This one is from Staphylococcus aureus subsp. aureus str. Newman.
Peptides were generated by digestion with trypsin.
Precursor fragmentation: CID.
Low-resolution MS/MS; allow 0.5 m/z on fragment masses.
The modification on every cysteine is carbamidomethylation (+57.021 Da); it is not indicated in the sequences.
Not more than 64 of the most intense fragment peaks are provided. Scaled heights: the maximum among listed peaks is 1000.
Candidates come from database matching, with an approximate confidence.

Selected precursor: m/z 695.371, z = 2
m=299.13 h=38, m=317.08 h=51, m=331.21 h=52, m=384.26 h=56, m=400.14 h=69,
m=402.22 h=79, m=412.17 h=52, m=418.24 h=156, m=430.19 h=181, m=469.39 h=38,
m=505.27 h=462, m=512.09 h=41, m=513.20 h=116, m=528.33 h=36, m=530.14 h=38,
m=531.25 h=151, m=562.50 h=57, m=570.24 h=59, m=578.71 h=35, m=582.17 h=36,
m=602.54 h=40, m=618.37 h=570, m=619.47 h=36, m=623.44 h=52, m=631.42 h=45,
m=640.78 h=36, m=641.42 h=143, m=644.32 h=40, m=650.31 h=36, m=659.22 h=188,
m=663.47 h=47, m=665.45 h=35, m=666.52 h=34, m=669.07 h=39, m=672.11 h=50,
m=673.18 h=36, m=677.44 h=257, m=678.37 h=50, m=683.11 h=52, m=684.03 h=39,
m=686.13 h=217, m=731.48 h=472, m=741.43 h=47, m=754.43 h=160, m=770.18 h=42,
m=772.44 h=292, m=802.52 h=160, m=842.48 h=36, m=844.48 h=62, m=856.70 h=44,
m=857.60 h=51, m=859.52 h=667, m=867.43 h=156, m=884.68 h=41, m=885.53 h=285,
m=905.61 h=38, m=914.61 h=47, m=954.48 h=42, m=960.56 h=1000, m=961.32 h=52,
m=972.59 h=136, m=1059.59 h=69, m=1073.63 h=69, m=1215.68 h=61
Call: GGSDITGAIISSGVR
Estimated probability: 0.99
Next best: none found
PTMs: none
Elemental formula: C57H100N18O22
Explained intensity: 75%
Bonds covered: 10 of 14
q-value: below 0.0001
Protein: Aspartokinase (thrA, A0A0H3KCK0)
Residues: 201-215
Observed mass: 1388.727 Da
Order taken from the database: G1-D4, G13-V14
Fragment matches: 299.13 [b4-18], 317.08 [b4], 331.21 [y3], 402.22 [a5], 412.17 [b5-18], 418.24 [y4], 430.19 [b5], 505.27 [y5], 513.20 [b6-18], 531.25 [b6], 570.24 [b7-18], 618.37 [y6], 619.47 [y6 M+1], 641.42 [b8-18], 659.22 [b8], 731.48 [y7], 754.43 [b9-18], 772.44 [b9], 802.52 [y8], 842.48 [y9-17], 859.52 [y9], 867.43 [b10-18], 885.53 [b10], 954.48 [b11-18], 960.56 [y10], 972.59 [b11], 1059.59 [b12], 1073.63 [y11], 1215.68 [b14]